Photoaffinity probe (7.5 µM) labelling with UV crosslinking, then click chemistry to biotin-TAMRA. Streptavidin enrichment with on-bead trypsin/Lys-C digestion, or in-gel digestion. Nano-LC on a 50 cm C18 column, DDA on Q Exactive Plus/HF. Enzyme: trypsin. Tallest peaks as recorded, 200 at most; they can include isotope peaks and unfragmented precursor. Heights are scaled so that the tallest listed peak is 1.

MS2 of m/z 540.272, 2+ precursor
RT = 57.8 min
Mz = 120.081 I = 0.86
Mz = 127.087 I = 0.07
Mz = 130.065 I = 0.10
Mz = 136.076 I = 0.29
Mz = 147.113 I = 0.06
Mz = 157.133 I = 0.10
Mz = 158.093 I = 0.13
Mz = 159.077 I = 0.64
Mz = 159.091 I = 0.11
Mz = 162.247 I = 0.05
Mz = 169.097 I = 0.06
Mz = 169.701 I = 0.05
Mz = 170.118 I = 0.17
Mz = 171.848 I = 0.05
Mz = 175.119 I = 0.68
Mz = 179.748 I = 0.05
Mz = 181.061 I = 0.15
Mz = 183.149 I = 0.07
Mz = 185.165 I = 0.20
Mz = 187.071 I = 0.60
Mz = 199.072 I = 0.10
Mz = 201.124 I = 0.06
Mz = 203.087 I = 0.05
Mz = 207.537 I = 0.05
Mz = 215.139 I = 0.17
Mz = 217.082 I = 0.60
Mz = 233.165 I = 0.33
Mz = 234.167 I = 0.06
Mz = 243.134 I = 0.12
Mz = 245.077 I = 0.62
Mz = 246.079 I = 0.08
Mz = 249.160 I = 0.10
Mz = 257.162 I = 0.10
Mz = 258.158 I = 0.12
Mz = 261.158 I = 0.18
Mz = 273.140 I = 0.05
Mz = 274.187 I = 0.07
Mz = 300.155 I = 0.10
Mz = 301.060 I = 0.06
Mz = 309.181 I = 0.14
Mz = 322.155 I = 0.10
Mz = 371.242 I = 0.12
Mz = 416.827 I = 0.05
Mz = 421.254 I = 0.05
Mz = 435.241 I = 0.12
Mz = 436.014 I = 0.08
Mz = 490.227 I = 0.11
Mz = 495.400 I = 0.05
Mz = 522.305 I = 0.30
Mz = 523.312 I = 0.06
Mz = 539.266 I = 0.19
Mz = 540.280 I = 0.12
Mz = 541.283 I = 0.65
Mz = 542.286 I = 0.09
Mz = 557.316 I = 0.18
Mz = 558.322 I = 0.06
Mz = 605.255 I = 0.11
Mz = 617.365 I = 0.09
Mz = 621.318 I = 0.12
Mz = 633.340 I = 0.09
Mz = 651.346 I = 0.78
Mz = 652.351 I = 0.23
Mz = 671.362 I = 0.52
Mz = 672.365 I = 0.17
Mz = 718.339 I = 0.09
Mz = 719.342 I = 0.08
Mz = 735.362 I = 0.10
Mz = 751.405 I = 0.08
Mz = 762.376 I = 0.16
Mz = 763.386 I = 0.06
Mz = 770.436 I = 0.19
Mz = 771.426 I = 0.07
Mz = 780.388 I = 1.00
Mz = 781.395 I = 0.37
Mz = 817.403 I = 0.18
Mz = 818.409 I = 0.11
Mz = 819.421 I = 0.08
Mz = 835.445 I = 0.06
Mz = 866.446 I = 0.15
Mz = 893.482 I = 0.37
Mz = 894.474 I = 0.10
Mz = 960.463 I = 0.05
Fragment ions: 175.12: y1, 274.19: y2, 421.25: y3, 522.31: y4, 651.35: y5, 780.39: y6, 893.48: y7, 187.07: b2, 300.16: b3, 158.09: y1-NH3, 257.16: y2-NH3, 633.34: y5-H2O, 762.38: y6-H2O, 159.08: a2, 215.14: internal LE-CO, 243.13: internal LE, 120.08: imm. F, 523.31: y4 M+1, 652.35: y5 M+1, 763.39: y6-H2O M+1, 781.40: y6 M+1
Potential peptides: {"DALEETFVR": "99%"}
Intensity explained: 45%
Bonds covered: 7 of 8
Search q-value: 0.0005
From protein: Pre-mRNA-splicing factor SYF1 (PTSG_07671, F2UHF7)
Residues: 80-88
Measured neutral mass: 1078.529 Da